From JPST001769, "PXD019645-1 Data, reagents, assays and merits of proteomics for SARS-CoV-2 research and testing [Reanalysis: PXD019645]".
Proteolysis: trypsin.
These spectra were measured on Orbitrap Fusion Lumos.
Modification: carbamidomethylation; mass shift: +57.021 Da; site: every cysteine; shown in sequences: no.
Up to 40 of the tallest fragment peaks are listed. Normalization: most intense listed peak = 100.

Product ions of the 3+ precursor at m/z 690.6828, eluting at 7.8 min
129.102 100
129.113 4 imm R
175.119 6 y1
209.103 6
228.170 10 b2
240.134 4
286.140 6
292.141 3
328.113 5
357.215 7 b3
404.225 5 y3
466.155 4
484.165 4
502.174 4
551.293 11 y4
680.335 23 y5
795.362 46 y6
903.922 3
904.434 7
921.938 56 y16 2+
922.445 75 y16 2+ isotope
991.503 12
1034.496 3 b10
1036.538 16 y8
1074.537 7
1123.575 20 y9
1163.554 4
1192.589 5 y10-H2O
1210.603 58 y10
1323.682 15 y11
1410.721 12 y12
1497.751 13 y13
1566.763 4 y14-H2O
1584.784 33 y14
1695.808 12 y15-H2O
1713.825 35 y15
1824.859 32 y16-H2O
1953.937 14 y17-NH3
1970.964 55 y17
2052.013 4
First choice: VKEESSSISSLKDEFTQR
Posterior probability: 99%
Next best: n/a
Modifications: none | Calculated monoisotopic mass: 2069.0277 Da | Precursor mass error: -0.5 ppm | Bond coverage: 15 of 17 | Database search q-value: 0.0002 | Neutral mass: 2069.027 Da | Residues the ladder does not order: L11-K12, T16-Q17